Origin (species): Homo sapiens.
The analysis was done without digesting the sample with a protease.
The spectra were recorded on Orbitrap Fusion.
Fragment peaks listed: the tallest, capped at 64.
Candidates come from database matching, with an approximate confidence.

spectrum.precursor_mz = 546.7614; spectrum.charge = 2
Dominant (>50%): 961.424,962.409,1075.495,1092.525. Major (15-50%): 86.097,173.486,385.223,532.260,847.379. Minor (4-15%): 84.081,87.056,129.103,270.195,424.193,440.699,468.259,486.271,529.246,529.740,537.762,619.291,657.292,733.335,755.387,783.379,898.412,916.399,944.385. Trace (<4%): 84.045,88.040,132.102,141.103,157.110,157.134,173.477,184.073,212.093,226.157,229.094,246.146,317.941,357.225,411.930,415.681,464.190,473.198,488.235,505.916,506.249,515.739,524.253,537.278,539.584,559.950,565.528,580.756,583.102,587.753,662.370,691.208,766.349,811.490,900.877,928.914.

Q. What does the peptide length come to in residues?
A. A total of 9 residues.

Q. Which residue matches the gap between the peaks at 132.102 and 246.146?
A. The step is 114.044; asparagine (N) has residue mass 114.043 and matches it.

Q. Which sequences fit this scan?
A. RLDM(ox)SNNNL
Probability: 99%

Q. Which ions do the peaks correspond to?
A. 86.097 is imm. L/I | 87.056 is imm. N | 88.040 is imm. D | 132.102 is y1 | 246.146 is y2 | 270.195 is b2 | 357.225 is a3 | 385.223 is b3 | 415.681 is b7-NH3^2 | 424.193 is b7^2 | 468.259 is b4-CH4SO | 532.260 is b4 | 537.762 is precursor-H2O^2 | 619.291 is b5 | 733.335 is b6 | 783.379 is b7-CH4SO | 847.379 is b7 | 961.424 is b8 | 1092.525 is precursor